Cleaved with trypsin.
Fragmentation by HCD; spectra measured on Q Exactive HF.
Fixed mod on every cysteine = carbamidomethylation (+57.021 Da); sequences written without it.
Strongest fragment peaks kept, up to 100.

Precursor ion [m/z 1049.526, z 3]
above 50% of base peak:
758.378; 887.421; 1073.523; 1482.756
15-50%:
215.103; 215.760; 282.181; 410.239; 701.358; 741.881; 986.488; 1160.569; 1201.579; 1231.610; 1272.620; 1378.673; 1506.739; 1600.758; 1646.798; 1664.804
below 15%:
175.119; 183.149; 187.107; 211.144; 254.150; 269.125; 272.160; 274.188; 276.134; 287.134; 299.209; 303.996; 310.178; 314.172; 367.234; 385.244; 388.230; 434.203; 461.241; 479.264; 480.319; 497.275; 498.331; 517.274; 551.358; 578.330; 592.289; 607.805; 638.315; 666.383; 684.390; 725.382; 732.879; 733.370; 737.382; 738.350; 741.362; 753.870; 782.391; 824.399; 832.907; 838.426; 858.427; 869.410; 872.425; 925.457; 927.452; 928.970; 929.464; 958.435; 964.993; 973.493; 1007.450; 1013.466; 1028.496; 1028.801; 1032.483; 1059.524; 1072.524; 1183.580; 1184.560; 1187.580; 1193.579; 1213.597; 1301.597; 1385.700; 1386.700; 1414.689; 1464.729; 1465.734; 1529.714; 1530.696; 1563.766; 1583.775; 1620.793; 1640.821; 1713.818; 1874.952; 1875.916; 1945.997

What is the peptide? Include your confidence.
1) DVVFNYLHATAFQGTPLAQSVEGPSENVR (confidence 0.99)

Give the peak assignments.
175.119 -> y1; 183.149 -> internal PL-CO; 187.107 -> a2; 211.144 -> internal PL; 215.103 -> b2; 269.125 -> internal QGT-H2O; 274.188 -> y2; 276.134 -> internal FQ; 282.181 -> internal PLA; 287.134 -> internal QGT; 314.172 -> b3; 388.230 -> y3; 410.239 -> internal PLAQ; 434.203 -> internal FQGT; 461.241 -> b4; 497.275 -> internal PLAQS; 517.274 -> y4; 592.289 -> y11-H2O^2; 701.358 -> y6; 732.879 -> y14-H2O^2; 733.370 -> y14-NH3^2; 738.350 -> b6; 741.881 -> y14^2; 753.870 -> b13^2; 758.378 -> y7; 782.391 -> b14^2; 824.399 -> b15-NH3^2; 832.907 -> b15^2; 869.410 -> y8-H2O; 872.425 -> b16-H2O^2; 887.421 -> y8; 928.970 -> b17-H2O^2; 929.464 -> b17-NH3^2; 973.493 -> b18^2; 986.488 -> y9; 1059.524 -> b9; 1072.524 -> b20-NH3^2; 1073.523 -> y10; 1160.569 -> b10; 1183.580 -> y11-H2O; 1184.560 -> y11-NH3; 1201.579 -> y11; 1213.597 -> b11-H2O; 1231.610 -> b11; 1272.620 -> y12; 1378.673 -> b12; 1385.700 -> y13; 1386.700 -> y13 isotope; 1465.734 -> y14-NH3; 1482.756 -> y14; 1506.739 -> b13; 1563.766 -> b14; 1640.821 -> y16; 1646.798 -> b15-H2O; 1664.804 -> b15; 1874.952 -> b17; 1945.997 -> b18
Probably mixed in: ATVLLADINDFSTVNDVYK (2+, m/z 1049.54): 272.160 -> b3; 310.178 -> y2; 385.244 -> b4; 498.331 -> b5; 638.315 -> y5; 684.390 -> b7; 737.382 -> y6; 838.426 -> y7; 925.457 -> y8; 1301.597 -> y11; 1414.689 -> y12; 1529.714 -> y13; 1600.758 -> y14